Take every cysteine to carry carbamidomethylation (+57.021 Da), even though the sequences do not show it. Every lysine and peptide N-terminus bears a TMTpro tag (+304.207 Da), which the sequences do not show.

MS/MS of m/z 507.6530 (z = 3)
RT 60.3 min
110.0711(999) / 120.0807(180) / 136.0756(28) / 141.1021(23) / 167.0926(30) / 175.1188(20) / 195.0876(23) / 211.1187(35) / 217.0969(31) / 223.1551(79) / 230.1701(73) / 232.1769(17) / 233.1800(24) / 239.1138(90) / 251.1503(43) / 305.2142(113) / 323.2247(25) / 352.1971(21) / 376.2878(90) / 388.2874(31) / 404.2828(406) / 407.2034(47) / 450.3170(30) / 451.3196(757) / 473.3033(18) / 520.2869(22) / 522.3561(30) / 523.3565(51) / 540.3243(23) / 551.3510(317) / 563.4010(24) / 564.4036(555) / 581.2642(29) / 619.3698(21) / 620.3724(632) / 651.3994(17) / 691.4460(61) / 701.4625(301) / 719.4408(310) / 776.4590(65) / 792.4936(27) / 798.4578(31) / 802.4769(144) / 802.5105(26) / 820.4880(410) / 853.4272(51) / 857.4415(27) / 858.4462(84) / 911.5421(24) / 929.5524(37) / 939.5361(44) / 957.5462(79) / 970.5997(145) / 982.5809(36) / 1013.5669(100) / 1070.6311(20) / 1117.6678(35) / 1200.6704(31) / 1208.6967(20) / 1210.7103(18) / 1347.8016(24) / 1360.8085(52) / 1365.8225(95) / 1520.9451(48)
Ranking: {"VFS(-18.01)VTHIK": "90%"}
Matched intensity: 84%
Protein match: Synaptic vesicle glycoprotein 2A (Sv2a, Q02563)
Location: 391-398
Taxon: Rattus norvegicus
Observed mass: 1519.937 Da
Order taken from the database: none
Fragment assignments:
- 110.0711: immonium H
- 451.3196: y1
- 620.3724: b3
- 564.4036: y2
- 820.4880: b5
- 404.2828: b1
- 551.3510: b2
- 719.4408: b4
- 701.4625: y3
- 120.0807: immonium F
- 970.5997: y6
- 802.4769: b5-H2O
- 305.2142: cleaved tag
- 376.2878: a1
- 239.1138: int(TH)
- 957.5462: b6
- 223.1551: int(HI-CO)
- 691.4460: a4
- 523.3565: a2
- 1520.9451: parent
- 407.2034: int(S(-18.01)VTH)
- 939.5361: b6-H2O
- 251.1503: int(HI)
- 929.5524: a6
- 211.1187: int(TH-CO)
- 1117.6678: y7
- 217.0969: int(FS(-18.01))
- 792.4936: a5
- 802.5105: y4
- 352.1971: int(THI)
- 1070.6311: b7

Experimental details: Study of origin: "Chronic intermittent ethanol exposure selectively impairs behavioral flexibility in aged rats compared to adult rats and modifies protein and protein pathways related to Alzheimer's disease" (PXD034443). The sample under study is from Rattus norvegicus. Conditions of this sample: material: hippocampus; time: young adult (8 weeks old at start); tmt mix: ethanol gavage and water gavage rats; fraction: 24. Digestion was done with trypsin. Spectrometer: Q Exactive HF.